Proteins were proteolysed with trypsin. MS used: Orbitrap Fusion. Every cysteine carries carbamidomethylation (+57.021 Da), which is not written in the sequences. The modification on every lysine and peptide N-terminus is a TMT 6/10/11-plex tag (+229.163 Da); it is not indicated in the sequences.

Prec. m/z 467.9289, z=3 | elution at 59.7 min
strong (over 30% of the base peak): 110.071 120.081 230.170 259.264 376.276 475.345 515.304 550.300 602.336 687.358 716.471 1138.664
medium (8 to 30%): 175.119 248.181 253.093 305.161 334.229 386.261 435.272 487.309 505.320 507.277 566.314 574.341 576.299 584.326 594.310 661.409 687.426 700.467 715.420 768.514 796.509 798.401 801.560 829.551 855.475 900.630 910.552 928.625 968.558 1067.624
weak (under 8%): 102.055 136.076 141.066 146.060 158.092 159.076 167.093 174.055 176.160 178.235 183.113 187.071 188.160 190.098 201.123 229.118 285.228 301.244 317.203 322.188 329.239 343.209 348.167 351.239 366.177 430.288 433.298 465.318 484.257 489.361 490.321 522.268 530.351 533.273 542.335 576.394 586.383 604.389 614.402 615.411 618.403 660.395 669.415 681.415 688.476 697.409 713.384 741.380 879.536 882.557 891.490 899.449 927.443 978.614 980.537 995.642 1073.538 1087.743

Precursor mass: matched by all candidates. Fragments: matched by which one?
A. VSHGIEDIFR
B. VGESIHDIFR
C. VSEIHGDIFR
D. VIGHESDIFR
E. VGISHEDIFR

B, sequence VGESIHDIFR.

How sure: high, 99%
Peaks accounted for: 102.055 immonium E; 110.071 immonium H; 120.081 immonium F; 158.092 y1-NH3; 175.119 y1; 230.170 whole tag; 301.244 a1; 305.161 y2-NH3; 322.188 y2; 329.239 b1; 366.177 IHD internal; 386.261 b2; 435.272 y3; 484.257 b7++; 487.309 a3; 515.304 b3; 533.273 y4-NH3; 550.300 y4; 574.341 a4; 584.326 b4-H2O; 602.336 b4; 687.358 y5; 687.426 a5; 697.409 b5-H2O; 715.420 b5; 1073.538 y9